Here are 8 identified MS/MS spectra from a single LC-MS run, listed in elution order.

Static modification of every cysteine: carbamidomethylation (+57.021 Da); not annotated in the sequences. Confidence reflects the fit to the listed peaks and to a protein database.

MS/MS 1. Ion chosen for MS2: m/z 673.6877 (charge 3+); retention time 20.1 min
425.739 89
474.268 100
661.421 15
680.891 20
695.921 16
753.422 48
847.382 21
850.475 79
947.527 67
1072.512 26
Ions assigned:
425.739 → y8²⁺
474.268 → y9²⁺
680.891 → y13²⁺
753.422 → y7
847.382 → b8
850.475 → y8
947.527 → y9
1072.512 → b10
Peptide: (+42.01)-ASSDKQTSPKPPPSPSPLR (good)
Elemental formula: C87H143N25O30
Cleavages seen: 5 of 18
Taxon: Arabidopsis thaliana
Order not shown by the fragments: A1-Q6, T7-S8, P9-K10, P13-R19

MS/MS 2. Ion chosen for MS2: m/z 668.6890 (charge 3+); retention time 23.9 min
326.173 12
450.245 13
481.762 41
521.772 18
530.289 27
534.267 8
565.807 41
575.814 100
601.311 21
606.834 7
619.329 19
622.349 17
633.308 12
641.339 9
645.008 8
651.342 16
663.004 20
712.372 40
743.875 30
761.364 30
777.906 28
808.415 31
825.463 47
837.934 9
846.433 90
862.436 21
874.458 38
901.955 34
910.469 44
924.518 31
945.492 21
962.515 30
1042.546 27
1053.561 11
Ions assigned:
450.245 → b4
481.762 → b8²⁺
521.772 → y9²⁺
530.289 → b9²⁺
565.807 → b10²⁺
622.349 → b11²⁺
633.308 → y5
645.008 → y16³⁺
663.004 → precursor-NH3³⁺
712.372 → y12-H2O²⁺
761.364 → y6
777.906 → y13²⁺
808.415 → b14²⁺
837.934 → y14-NH3²⁺
846.433 → y14²⁺
874.458 → y7
901.955 → y15-NH3²⁺
910.469 → y15²⁺
945.492 → y8
962.515 → b8
1042.546 → y9
Peptide: ALQHLRENPALQDEIEK (firm)
Elemental formula: C86H142N26O29
Cleavages seen: 10 of 16
Order not shown by the fragments: L5-N8, D13-E14, I15-K17

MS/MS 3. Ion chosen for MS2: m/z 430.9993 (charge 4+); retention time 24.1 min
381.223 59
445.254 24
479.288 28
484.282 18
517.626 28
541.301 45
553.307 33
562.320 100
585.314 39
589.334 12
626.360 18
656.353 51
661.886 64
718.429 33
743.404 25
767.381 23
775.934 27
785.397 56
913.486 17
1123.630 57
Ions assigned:
381.223 → y3
479.288 → y13³⁺
517.626 → y14³⁺
541.301 → y15³⁺
553.307 → y10-H2O²⁺
562.320 → y10²⁺
585.314 → y5
626.360 → y11²⁺
656.353 → y6
661.886 → y12²⁺
718.429 → y13²⁺
767.381 → y7-H2O
775.934 → y14²⁺
785.397 → y7
913.486 → y8
1123.630 → y10
Peptide: VADLAKPLKEAGFPHK (firm)
Elemental formula: C80H129N21O21
Cleavages seen: 11 of 15
Order not shown by the fragments: P7-L8, G12-F13, P14-K16

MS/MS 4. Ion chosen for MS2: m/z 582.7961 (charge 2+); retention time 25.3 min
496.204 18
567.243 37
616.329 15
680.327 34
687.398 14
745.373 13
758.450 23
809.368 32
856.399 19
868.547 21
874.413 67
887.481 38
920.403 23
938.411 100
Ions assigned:
496.204 → y4
567.243 → y5
616.329 → y6-CH4SO
680.327 → y6
745.373 → y7-CH4SO
809.368 → y7
874.413 → y8-CH4SO
920.403 → y8-H2O
938.411 → y8
Peptide: LIEELADM(+15.99)SK (firm)
Elemental formula: C49H85N11O19S
Cleavages seen: 5 of 9
Order not shown by the fragments: D7-K10

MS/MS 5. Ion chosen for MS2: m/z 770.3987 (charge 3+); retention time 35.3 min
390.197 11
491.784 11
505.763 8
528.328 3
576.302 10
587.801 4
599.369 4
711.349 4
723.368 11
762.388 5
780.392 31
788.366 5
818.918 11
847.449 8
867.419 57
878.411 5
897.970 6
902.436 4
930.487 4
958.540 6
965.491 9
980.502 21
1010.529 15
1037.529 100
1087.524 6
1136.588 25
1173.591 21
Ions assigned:
390.197 → y4
505.763 → b8²⁺
576.302 → y6
723.368 → y7
762.388 → y8-H2O
780.392 → y8
867.419 → y9
902.436 → b16-NH3²⁺
980.502 → y10
1010.529 → b8
1037.529 → y11
1136.588 → y12
1173.591 → b9
Peptide: NKKIDTFYYVGLSGFSVGGEK (good)
Elemental formula: C107H161N25O32
Cleavages seen: 9 of 20
Order not shown by the fragments: N1-Y8, S16-V17, G18-K21

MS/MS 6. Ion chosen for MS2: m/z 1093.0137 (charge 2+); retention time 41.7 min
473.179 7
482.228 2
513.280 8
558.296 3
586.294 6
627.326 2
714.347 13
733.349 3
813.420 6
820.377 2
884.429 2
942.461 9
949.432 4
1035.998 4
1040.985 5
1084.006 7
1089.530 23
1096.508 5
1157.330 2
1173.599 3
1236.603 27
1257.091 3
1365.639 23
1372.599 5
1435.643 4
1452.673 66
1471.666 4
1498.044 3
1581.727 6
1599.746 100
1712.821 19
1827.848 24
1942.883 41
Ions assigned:
513.280 → y5
586.294 → b5
627.326 → y6
714.347 → y7
733.349 → b6
813.420 → y8
820.377 → b7
942.461 → y9
949.432 → b8
1035.998 → y18²⁺
1084.006 → precursor-H2O²⁺
1089.530 → y10
1096.508 → b9
1236.603 → y11
1365.639 → y12
1372.599 → b11
1435.643 → y13-NH3
1452.673 → y13
1471.666 → b12
1581.727 → y14-H2O
1599.746 → y14
1712.821 → y15
1827.848 → y16
1942.883 → y17
Peptide: NKDDIFSEFFEVSNPSGPR (firm)
Elemental formula: C97H141N25O33
Cleavages seen: 14 of 18
Taxon: Arabidopsis thaliana
Order not shown by the fragments: P15-R19

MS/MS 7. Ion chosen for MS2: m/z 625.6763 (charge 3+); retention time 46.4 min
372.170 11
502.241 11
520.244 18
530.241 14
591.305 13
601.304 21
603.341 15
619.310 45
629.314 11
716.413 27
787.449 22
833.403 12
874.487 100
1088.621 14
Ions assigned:
520.244 → b4
601.304 → b5-H2O
603.341 → y5
619.310 → b5
716.413 → y6
787.449 → y7
874.487 → y8
1088.621 → y10
Peptide: QLDYVPATISALEEVVK (good)
Elemental formula: C85H139N19O28
Cleavages seen: 7 of 16
Order not shown by the fragments: Q1-Y4, P6-A7, T8-I9, E13-K17

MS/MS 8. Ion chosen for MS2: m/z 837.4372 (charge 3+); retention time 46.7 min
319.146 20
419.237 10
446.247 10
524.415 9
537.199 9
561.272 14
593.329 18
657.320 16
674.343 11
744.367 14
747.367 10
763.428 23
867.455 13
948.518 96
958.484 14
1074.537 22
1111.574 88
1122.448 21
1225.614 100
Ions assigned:
319.146 → b3
446.247 → y8²⁺
561.272 → b5
593.329 → y5
657.320 → b6-NH3
674.343 → b6
744.367 → b7-NH3
763.428 → y7
948.518 → y9
1111.574 → y10
1225.614 → y11
Peptide: FGNIEISPSAGVLNYGQGLFEGLK (good)
Elemental formula: C115H176N28O35
Cleavages seen: 9 of 23
Order not shown by the fragments: F1-N3, I4-E5, S7-L13, G18-L19, F20-K24

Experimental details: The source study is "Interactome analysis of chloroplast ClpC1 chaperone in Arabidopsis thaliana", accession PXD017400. The sample material stems from Arabidopsis thaliana. In vivo substrate trapping of the chloroplast chaperone CLPC1 in Arabidopsis thaliana. Rosette leaf extracts from plants expressing STREPII-tagged CLPC1 wild type or a Walker B trap mutant were affinity purified and analysed by gel-slice LC-MS/MS to find enriched interactors. Conditions of this sample: material: rosette leaf, StrepTactin affinity eluate. Protein digestion was performed with trypsin. Instrument for these spectra: Q Exactive.